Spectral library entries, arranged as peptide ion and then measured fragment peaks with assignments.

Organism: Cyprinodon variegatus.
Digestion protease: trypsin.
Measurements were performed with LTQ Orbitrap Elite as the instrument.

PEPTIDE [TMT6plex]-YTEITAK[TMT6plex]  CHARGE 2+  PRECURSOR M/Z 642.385
• [167.093]=5
• [173.150]=5
• [186.153]=6
• [188.160]=2
• [230.170]=53 <tag ion>
• [231.098]=3
• [251.248]=68
• [253.242]=48
• [255.249]=100
• [255.261]=42
• [257.268]=24
• [261.268]=17
• [365.239]=11 <a1>
• [376.276]=10 <y1>
• [393.233]=12 <b1>
• [447.312]=10 <y2>
• [450.255]=2
• [466.286]=3 <a2>
• [494.281]=7 <b2>
• [548.361]=13 <y3>
• [595.328]=8 <a3>
• [603.336]=3
• [623.324]=25 <b3>
• [661.445]=6 <y4>
• [708.413]=4 <a4>
• [716.421]=2
• [736.408]=10 <b4>
• [790.487]=4 <y5>
• [793.424]=2
• [819.448]=2 <b5-H2O>
• [837.456]=6 <b5>
• [891.536]=7 <y6>
• [908.494]=2 <b6>
• [926.501]=2
• [1054.596]=3
• [1126.632]=6
• [1128.643]=17
• [1239.733]=2
• [1265.753]=2
• [1283.760]=29 <prec>
Confidence: almost certain, 99%

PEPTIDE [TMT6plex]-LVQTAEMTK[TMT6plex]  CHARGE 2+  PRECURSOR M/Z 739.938
• [173.150]=5
• [175.156]=3
• [186.153]=5
• [188.160]=3
• [228.134]=3
• [230.170]=86 <tag ion>
• [248.181]=3
• [251.248]=72
• [253.242]=68
• [255.249]=100
• [255.261]=61
• [257.255]=40
• [257.268]=32
• [261.269]=24
• [315.260]=23 <a1>
• [343.255]=38 <b1>
• [376.275]=13 <y1>
• [414.328]=5 <a2>
• [429.088]=12
• [442.323]=19 <b2>
• [477.324]=10 <y2>
• [570.380]=12 <b3>
• [608.363]=8 <y3>
• [671.430]=6 <b4>
• [737.406]=5 <y4>
• [742.462]=5 <b5>
• [743.477]=3
• [808.442]=8 <y5>
• [843.512]=4 <a6>
• [871.510]=12 <b6>
• [909.496]=7 <y6>
• [1002.223]=3
• [1002.545]=3 <b7>
• [1037.539]=3 <y7>
• [1136.608]=5 <y8>
• [1322.738]=6
• [1323.754]=10
• [1324.737]=7
• [1444.357]=3
• [1478.861]=12 <prec>
Confidence: almost certain, 99%

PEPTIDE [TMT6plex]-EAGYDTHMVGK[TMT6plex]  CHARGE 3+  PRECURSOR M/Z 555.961
• [110.071]=100 <imm. H>
• [110.076]=4
• [136.076]=14 <imm. Y>
• [167.093]=4
• [173.149]=4
• [186.153]=4
• [193.109]=7
• [211.119]=4 <int. TH-CO>
• [230.170]=45 <tag ion>
• [239.114]=7 <int. TH>
• [251.248]=61
• [255.249]=94
• [255.261]=57
• [257.255]=26
• [257.268]=26
• [261.268]=17
• [269.106]=4 <int. HM>
• [331.218]=7 <a1>
• [359.213]=18 <b1>
• [376.276]=16 <y1>
• [429.089]=6
• [430.249]=7 <b2>
• [433.297]=42 <y2>
• [459.313]=5
• [487.271]=21 <b3>
• [532.365]=48 <y3>
• [622.338]=6 <a4>
• [650.335]=15 <b4>
• [663.406]=37 <y4>
• [693.375]=5
• [765.362]=86 <b5>
• [822.377]=6
• [838.413]=14 <a6>
• [848.399]=15 <b6-H2O>
• [866.408]=35 <b6>
• [954.510]=10
• [956.523]=24
• [957.463]=4
• [1003.469]=4 <b7>
• [1111.640]=36
Confidence: almost certain, 99%

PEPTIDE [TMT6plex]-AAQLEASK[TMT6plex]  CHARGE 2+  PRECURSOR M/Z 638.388
• [173.150]=4
• [186.153]=5
• [188.160]=3
• [200.103]=3
• [230.170]=57 <tag ion>
• [251.248]=68
• [253.242]=58
• [255.248]=100
• [255.261]=48
• [257.255]=36
• [257.268]=27
• [261.269]=23
• [273.213]=11 <a1>
• [301.207]=15 <b1>
• [344.250]=8 <a2>
• [372.245]=15 <b2>
• [376.276]=12 <y1>
• [421.587]=4
• [429.089]=9
• [429.946]=3
• [444.279]=40
• [444.612]=93
• [463.308]=10 <y2>
• [472.310]=7 <a3>
• [500.302]=27 <b3>
• [534.344]=13 <y3>
• [544.840]=2
• [585.392]=4 <a4>
• [613.387]=12 <b4>
• [663.387]=9 <y4>
• [714.432]=4 <a5>
• [742.429]=18 <b5>
• [776.473]=6 <y5>
• [813.470]=7 <b6>
• [975.561]=7 <y7>
• [1046.630]=6
• [1117.629]=3
• [1119.649]=7
• [1120.647]=25
• [1275.768]=31 <prec>
Confidence: almost certain, 99%